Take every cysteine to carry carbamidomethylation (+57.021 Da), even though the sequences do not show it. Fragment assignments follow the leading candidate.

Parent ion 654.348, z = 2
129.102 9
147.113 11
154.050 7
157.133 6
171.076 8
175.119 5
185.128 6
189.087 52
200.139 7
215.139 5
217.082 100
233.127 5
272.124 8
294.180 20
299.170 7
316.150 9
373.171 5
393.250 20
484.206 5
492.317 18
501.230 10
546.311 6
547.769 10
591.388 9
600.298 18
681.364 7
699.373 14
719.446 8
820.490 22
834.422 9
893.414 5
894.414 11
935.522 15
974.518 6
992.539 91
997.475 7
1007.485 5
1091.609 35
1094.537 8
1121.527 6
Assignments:
147.11  y1 +K
294.18  y2 +F
393.25  y3 +V
492.32  y4 +V
591.39  y5 +V
719.45  y6 +Q
820.49  y7 +T
935.52  y8 +D
992.54  y9 +G
1091.61  y10 +V
546.31  y10(2+)
217.08  b2 +SE
316.15  b3 +V
373.17  b4 +G
129.10  y1-18
997.48  b10-17
189.09  a2
272.12  internal VGD
Potential peptides:
  SEVGDTQVVVFK: confident, 99%
Chemical formula: C58H94N14O20
Theoretical neutral mass: 1306.6769 Da
Matched intensity: 72%
Bond coverage: 10 of 11
Source protein: T-complex protein 1 subunit theta (CCT8, P50990)
Stretches of unproven order: S1-E2

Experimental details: This one is from Homo sapiens. Experimental condition: run type: fraction series; strain: HEK293; material: cells; fraction: 06. Fragmentation technique: HCD.